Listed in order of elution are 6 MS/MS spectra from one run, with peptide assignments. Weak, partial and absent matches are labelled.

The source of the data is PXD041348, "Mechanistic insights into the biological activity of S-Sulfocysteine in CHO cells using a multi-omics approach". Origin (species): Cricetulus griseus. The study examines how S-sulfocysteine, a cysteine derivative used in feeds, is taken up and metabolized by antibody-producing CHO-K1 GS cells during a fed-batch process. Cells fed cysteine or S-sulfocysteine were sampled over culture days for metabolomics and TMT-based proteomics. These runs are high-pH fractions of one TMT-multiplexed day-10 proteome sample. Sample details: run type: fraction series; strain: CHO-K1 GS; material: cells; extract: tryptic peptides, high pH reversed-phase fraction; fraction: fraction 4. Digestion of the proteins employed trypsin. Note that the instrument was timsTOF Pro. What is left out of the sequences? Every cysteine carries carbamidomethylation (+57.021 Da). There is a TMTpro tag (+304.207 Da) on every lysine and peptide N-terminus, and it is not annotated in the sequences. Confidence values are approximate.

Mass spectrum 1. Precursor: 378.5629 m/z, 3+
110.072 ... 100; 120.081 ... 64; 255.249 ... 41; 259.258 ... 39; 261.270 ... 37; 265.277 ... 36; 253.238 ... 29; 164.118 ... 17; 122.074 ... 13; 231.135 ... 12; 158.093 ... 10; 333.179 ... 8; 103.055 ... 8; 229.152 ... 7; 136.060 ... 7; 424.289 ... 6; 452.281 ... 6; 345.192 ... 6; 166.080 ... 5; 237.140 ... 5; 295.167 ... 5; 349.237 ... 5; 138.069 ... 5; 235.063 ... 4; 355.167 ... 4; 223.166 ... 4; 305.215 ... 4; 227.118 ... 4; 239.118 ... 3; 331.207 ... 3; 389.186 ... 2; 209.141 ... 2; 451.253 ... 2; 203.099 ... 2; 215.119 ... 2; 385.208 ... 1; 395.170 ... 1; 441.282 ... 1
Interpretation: FLTHVGR - 70%
Neutral mass: 1132.667 Da
Annotated peaks:
110.07  Imm-H
120.08  Imm-F
158.09  y1-NH3
305.22  intact tag
331.21  y3
424.29  a1
452.28  b1

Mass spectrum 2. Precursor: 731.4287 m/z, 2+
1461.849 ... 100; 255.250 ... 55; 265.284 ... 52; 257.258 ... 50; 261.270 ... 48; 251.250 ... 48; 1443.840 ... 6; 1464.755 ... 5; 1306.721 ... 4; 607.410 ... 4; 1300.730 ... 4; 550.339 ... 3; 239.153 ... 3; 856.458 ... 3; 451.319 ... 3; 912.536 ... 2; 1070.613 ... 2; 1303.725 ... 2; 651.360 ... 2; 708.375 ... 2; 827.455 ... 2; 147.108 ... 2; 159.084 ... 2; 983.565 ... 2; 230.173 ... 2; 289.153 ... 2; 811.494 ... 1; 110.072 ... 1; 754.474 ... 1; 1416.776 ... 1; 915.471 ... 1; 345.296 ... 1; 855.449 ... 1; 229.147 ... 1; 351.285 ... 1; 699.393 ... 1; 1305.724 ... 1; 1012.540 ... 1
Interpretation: SSATGFGVK - 90%
Calculated mass: 1460.8484 Da
Bonds covered: 7 of 8
Protein match: Zinc finger CCCH type, antiviral 1 (Zc3hav1, G3HH79)
Residues: 486-494
Neutral mass: 1460.843 Da
Annotated peaks:
451.32  y1
607.41  y3
651.36  b4
708.38  b5
754.47  y4
811.49  y5
827.46  a6
855.45  b6
912.54  y6
983.57  y7
1070.61  y8
1461.85  p

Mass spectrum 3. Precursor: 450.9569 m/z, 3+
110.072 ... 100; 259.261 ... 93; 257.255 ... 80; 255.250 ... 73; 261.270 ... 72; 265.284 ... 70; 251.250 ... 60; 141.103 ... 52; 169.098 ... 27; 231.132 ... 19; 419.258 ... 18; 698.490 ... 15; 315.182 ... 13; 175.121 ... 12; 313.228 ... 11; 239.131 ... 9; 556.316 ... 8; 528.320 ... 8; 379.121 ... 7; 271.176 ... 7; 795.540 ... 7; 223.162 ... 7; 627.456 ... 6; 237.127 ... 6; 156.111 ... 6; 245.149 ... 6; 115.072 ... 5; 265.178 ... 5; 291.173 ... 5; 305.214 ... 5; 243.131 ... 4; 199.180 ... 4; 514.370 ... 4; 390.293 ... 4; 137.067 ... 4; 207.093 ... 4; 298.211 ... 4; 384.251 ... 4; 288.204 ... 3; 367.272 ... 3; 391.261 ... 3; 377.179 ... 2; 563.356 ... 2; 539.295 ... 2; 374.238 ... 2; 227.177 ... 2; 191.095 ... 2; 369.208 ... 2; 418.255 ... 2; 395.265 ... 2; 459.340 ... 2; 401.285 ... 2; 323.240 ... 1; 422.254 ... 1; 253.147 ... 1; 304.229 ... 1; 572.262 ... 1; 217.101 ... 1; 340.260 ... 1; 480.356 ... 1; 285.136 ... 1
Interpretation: NHPALILIR - 99%
Calculated mass: 1349.8468 Da
Bonds covered: 8 of 8
Protein match: FAST kinase domain-containing protein 4 (Tbrg4, G3HMC7)
Residues: 96-104
Neutral mass: 1349.849 Da
Annotated peaks:
110.07  Imm-H
175.12  y1
271.18  y2-NH3
288.20  y2
298.21  int ALI
305.21  intact tag
340.26  int LIL
391.26  a1
395.27  int PALI
401.29  y3
419.26  b1
514.37  y4
528.32  a2
539.30  b2-NH3
556.32  b2
627.46  y5
698.49  y6
795.54  y7

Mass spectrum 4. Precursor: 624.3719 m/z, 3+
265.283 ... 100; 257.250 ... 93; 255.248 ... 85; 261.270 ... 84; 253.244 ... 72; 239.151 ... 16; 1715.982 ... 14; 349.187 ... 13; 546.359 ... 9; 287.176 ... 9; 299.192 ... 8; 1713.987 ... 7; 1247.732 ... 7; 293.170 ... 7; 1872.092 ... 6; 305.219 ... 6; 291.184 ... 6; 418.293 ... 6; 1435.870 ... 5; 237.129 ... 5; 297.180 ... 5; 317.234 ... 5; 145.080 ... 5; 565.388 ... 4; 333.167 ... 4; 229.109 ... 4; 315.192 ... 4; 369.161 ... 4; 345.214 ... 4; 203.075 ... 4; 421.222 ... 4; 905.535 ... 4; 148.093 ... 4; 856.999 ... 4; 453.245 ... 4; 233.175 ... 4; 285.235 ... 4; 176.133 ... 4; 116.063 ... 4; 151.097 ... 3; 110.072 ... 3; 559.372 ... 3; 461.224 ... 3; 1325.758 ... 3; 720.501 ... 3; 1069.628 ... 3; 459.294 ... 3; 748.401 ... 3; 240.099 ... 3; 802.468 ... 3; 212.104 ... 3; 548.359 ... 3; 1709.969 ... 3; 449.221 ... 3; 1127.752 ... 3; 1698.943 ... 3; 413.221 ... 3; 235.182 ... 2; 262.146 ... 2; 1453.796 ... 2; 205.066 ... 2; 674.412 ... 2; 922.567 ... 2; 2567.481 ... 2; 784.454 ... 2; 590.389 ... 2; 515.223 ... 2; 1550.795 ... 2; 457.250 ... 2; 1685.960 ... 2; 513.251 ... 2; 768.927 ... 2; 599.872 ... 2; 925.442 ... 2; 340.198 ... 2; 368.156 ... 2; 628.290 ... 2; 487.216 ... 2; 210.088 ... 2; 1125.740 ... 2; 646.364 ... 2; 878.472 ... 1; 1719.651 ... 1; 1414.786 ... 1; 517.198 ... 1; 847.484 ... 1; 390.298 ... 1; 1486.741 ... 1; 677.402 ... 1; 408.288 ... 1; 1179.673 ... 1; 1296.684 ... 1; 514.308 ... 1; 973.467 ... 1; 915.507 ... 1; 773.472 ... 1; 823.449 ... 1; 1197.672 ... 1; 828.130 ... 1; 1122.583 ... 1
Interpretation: IQQQFSDLKR - 90%
Calculated mass: 1870.0922 Da
Bonds covered: 6 of 9
Neutral mass: 1870.094 Da
Annotated peaks:
390.30  a1
418.29  b1
546.36  b2
590.39  y2-NH3
674.41  b3
720.50  y3
784.45  b4-H2O
802.47  b4
905.54  y5-NH3
922.57  y5
1069.63  y6
1179.67  y7-H2O
1197.67  y7
1325.76  y8
1453.80  y9

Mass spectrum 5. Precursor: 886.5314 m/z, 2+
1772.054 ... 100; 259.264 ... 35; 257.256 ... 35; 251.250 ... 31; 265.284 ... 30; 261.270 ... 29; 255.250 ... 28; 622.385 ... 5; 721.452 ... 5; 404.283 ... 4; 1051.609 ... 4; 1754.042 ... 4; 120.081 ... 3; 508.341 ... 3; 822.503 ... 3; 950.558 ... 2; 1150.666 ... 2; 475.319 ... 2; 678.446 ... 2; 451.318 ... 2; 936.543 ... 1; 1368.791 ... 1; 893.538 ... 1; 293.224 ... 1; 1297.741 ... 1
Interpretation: VAFVTGGGTGLGK - 90%
Calculated mass: 1771.0489 Da
Bonds covered: 10 of 12
Neutral mass: 1771.048 Da
Annotated peaks:
120.08  Imm-F
404.28  b1
451.32  y1
475.32  b2
508.34  y2
622.39  b3
678.45  y4
721.45  b4
822.50  b5
893.54  y7
936.54  b7
950.56  y8
1051.61  y9
1150.67  y10
1297.74  y11
1368.79  y12
1772.05  p

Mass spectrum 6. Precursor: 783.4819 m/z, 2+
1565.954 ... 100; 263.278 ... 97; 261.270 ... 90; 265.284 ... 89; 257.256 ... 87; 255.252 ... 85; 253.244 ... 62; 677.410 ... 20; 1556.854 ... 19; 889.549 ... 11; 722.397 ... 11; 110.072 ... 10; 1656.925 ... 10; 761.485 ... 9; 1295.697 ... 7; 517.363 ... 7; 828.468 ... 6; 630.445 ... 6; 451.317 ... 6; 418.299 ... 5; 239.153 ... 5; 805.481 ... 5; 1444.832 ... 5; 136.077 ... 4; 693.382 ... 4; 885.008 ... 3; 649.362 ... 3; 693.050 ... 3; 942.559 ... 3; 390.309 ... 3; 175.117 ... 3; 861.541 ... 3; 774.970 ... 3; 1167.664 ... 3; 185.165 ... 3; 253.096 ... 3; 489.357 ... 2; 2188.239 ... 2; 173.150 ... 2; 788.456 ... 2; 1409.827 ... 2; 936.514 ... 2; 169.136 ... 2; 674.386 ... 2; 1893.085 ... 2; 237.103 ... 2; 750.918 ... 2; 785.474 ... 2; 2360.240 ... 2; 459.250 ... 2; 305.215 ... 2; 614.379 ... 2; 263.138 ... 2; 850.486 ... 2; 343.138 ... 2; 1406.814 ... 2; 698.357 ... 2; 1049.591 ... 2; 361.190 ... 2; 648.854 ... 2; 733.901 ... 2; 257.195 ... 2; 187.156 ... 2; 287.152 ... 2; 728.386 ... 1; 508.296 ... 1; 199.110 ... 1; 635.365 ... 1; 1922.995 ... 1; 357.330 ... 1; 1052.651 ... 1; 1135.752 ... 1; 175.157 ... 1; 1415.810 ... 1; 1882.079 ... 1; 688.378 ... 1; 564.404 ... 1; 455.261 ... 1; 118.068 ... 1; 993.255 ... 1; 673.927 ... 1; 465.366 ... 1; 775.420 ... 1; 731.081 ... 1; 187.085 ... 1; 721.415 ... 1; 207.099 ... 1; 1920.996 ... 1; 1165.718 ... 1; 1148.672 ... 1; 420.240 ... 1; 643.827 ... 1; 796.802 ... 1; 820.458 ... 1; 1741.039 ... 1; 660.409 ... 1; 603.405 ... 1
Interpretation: LVLMQPEK - 90%
Calculated mass: 1564.9508 Da
Bonds covered: 6 of 7
Neutral mass: 1564.949 Da
Annotated peaks:
305.22  intact tag
390.31  a1
418.30  b1
451.32  y1
517.36  b2
630.45  b3
677.41  y3
761.49  b4
774.97  p-NH3++
788.46  y4-NH3
805.48  y4
889.55  b5
936.51  y5
1049.59  y6
1148.67  y7
1565.95  p